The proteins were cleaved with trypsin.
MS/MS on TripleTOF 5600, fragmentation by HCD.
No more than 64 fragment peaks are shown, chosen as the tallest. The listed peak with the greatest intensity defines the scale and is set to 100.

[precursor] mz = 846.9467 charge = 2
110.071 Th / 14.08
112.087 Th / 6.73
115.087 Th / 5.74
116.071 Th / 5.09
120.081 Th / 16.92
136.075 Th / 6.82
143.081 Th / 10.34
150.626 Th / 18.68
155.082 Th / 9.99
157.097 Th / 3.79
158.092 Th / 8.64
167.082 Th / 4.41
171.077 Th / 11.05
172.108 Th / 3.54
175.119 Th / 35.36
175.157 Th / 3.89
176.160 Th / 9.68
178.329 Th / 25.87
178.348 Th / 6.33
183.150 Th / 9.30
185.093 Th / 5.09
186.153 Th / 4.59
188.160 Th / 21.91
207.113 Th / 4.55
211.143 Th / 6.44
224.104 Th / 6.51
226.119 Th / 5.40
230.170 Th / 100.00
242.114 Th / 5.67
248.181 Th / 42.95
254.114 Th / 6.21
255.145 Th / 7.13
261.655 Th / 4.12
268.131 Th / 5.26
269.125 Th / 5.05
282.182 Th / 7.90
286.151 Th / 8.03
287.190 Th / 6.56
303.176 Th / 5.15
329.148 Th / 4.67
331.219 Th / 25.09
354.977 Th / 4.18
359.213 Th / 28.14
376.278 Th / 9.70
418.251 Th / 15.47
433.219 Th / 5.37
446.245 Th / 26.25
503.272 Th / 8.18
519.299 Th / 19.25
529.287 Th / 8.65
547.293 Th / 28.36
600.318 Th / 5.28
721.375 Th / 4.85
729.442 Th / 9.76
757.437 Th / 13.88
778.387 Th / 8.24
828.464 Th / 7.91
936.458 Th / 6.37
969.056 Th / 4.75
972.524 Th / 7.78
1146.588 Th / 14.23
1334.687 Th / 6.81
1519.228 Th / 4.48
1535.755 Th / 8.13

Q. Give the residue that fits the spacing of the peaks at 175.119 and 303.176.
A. The gap equals 128.057 and corresponds to glutamine (Q), which has a residue mass of 128.059.

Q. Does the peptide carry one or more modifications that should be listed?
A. Yes, the peptide carries a TMT 6/10/11-plex tag on the N-terminus.

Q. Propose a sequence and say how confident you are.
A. (tmt)-ESTPLASGPSSFQR (almost certain, 99%)

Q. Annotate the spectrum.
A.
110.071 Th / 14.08 unassigned
112.087 Th / 6.73 Imm-R-17
115.087 Th / 5.74 unassigned
116.071 Th / 5.09 unassigned
120.081 Th / 16.92 Imm-F
136.075 Th / 6.82 unassigned
143.081 Th / 10.34 unassigned
150.626 Th / 18.68 unassigned
155.082 Th / 9.99 unassigned
157.097 Th / 3.79 unassigned
158.092 Th / 8.64 y1-17
167.082 Th / 4.41 unassigned
171.077 Th / 11.05 unassigned
172.108 Th / 3.54 unassigned
175.119 Th / 35.36 y1
175.157 Th / 3.89 unassigned
176.160 Th / 9.68 unassigned
178.329 Th / 25.87 unassigned
178.348 Th / 6.33 unassigned
183.150 Th / 9.30 unassigned
185.093 Th / 5.09 unassigned
186.153 Th / 4.59 unassigned
188.160 Th / 21.91 unassigned
207.113 Th / 4.55 unassigned
211.143 Th / 6.44 unassigned
224.104 Th / 6.51 internal SGP-18
226.119 Th / 5.40 unassigned
230.170 Th / 100.00 cleaved tag
242.114 Th / 5.67 internal SGP
248.181 Th / 42.95 unassigned
254.114 Th / 6.21 unassigned
255.145 Th / 7.13 unassigned
261.655 Th / 4.12 unassigned
268.131 Th / 5.26 unassigned
269.125 Th / 5.05 unassigned
282.182 Th / 7.90 internal PLA
286.151 Th / 8.03 y2-17
287.190 Th / 6.56 unassigned
303.176 Th / 5.15 y2
329.148 Th / 4.67 internal SGPS
331.219 Th / 25.09 a1
354.977 Th / 4.18 unassigned
359.213 Th / 28.14 b1
376.278 Th / 9.70 unassigned
418.251 Th / 15.47 a2
433.219 Th / 5.37 y8(2+)
446.245 Th / 26.25 b2
503.272 Th / 8.18 unassigned
519.299 Th / 19.25 a3
529.287 Th / 8.65 b3-18
547.293 Th / 28.36 b3
600.318 Th / 5.28 unassigned
721.375 Th / 4.85 y6
729.442 Th / 9.76 unassigned
757.437 Th / 13.88 b5
778.387 Th / 8.24 y7
828.464 Th / 7.91 b6
936.458 Th / 6.37 y9
969.056 Th / 4.75 unassigned
972.524 Th / 7.78 b8
1146.588 Th / 14.23 y11
1334.687 Th / 6.81 y13
1519.228 Th / 4.48 unassigned
1535.755 Th / 8.13 unassigned

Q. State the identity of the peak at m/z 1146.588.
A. That's y11 at m/z 1146.588, in other words the last 11 residues (PLASGPSSFQR), charge 1+.